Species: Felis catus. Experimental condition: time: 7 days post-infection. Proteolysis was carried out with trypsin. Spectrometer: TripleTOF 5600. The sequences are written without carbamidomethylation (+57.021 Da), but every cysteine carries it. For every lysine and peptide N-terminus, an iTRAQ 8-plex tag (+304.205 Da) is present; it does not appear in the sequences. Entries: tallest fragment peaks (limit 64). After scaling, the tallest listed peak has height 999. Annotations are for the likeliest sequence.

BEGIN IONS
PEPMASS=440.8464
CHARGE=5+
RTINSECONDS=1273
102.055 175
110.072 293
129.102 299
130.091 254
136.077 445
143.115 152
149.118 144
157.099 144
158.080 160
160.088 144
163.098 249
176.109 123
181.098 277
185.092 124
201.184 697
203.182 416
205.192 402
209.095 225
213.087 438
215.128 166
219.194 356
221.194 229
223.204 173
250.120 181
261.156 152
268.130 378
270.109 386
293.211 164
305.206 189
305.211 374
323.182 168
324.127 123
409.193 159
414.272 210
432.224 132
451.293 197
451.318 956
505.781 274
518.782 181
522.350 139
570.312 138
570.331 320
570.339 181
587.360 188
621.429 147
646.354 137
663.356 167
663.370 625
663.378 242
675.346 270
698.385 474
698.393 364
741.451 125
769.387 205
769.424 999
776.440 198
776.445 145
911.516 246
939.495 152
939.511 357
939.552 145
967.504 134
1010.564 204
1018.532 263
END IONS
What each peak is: 451.318 -> y1+ +K | 621.429 -> y3+ +GL | 570.331 -> b2+ +HQ | 698.385 -> b3+ +Q | 769.424 -> b4+ +A | 518.782 -> b7-H2O++ | 414.272 -> a1+ | 270.109 -> internal PDG | 102.055 -> imm E | 110.072 -> imm H | 305.211 -> cleaved tag
Suggested sequence: HQQAPTSLAEPDGLK (confidence 90%)
Modifications: only the fixed ones
Precursor error: -6.9 ppm
Matched intensity: 27%
Bonds covered: 5 of 14
Observed mass: 2199.196 Da
Order taken from the database: H1-Q2, P5-D12, G13-L14